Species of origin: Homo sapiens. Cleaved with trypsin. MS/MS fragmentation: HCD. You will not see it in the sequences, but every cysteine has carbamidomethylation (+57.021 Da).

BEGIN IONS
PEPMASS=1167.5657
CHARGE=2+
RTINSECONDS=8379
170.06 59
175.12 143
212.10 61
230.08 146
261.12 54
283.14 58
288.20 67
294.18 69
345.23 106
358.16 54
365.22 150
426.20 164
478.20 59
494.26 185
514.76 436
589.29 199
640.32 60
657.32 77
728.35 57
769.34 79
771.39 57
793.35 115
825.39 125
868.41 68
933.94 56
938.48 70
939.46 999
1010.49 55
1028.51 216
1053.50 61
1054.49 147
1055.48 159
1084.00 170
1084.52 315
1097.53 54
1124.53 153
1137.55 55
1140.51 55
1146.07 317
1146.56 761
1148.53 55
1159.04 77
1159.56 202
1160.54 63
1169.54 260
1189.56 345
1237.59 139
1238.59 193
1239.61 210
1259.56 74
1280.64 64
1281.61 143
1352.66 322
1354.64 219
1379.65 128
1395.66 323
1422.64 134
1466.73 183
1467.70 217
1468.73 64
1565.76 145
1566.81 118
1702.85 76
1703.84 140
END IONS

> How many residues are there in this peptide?
Residue count: 21.

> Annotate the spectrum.
294.18	y_2 +FK
365.22	y_3 +A
494.26	y_4 +E
657.32	y_5 +Y
728.35	y_6 +A
939.46	y_8 +PN
1054.49	y_9 +D
1238.59	y_11 +AL
1466.73	y_13 +LD
1565.76	y_14 +V
1702.85	y_15 +H
769.34	b_7
868.41	b_8 +V
1280.64	b_12
1395.66	b_13 +D
1159.04	precursor-NH3++
283.14	int(PNA)
1055.48	y_9 13C
1239.61	y_11 13C
1703.84	y_15 13C

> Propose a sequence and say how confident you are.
{"(carb)-MNSGAKHVLDALDPNAYEAFK": "near certain, 99%"}

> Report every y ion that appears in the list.
y2, y3, y4, y5, y6, y8, y9, y11, y13, y14 and y15.